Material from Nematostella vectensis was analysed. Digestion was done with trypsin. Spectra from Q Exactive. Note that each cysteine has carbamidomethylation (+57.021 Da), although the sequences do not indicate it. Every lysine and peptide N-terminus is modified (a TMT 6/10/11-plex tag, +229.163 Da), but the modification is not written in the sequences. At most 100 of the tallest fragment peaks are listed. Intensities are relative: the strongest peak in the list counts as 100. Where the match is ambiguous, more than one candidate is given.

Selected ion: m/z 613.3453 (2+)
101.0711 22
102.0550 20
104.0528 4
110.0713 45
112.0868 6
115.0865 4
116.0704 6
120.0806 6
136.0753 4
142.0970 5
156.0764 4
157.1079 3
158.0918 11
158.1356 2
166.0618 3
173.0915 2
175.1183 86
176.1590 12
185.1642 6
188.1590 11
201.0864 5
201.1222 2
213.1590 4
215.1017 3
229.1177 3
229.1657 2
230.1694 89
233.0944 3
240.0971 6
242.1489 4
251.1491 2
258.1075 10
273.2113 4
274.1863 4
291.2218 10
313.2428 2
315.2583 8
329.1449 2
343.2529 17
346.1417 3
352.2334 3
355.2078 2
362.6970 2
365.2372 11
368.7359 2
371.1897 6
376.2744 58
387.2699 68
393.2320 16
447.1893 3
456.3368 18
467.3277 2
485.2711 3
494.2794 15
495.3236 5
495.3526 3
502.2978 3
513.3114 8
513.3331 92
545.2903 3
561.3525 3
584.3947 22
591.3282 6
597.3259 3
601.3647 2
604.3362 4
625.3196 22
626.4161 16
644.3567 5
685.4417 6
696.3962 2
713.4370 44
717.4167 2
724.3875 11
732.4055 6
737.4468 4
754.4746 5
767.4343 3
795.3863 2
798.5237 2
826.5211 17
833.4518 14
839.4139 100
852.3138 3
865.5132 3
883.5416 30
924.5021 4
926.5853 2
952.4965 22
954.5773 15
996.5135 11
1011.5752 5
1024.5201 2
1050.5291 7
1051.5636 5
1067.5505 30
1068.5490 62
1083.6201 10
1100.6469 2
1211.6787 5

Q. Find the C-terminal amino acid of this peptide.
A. Arginine, symbol R.

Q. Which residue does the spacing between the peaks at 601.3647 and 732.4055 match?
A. The peaks are 131.0408 apart, matching methionine (M) with residue mass 131.0405.

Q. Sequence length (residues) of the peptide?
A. Its length is 8 residues.

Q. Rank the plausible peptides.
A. YTMVDLVR
Confidence: 99%

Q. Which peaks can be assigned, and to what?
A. imm M at 104.0528 | imm R-NH3 at 112.0868 | imm Y at 136.0753 | y1-H2O at 157.1079 | y1-NH3 at 158.0918 | y1 at 175.1183 | tag ion at 230.1694 | y2 at 274.1863 | int MVD at 346.1417 | a1 at 365.2372 | y3 at 387.2699 | b1 at 393.2320 | int TMVD at 447.1893 | y4-NH3 at 485.2711 | b2 at 494.2794 | y4 at 502.2978 | a3 at 597.3259 | y5 at 601.3647 | precursor-H2O++ at 604.3362 | b3 at 625.3196 | a4 at 696.3962 | b4 at 724.3875 | y6 at 732.4055 | y7 at 833.4518 | b5 at 839.4139 | a6 at 924.5021 | b6 at 952.4965 | b7 at 1051.5636

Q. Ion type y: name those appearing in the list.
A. y1, y2, y3, y4, y5, y6 and y7.

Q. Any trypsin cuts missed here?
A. None were missed.

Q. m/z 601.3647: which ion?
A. m/z: 601.3647 | Ion: y5 | Description: the last 5 residues (VDLVR), charge 1+

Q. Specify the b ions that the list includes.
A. b1, b2, b3, b4, b5, b6 and b7.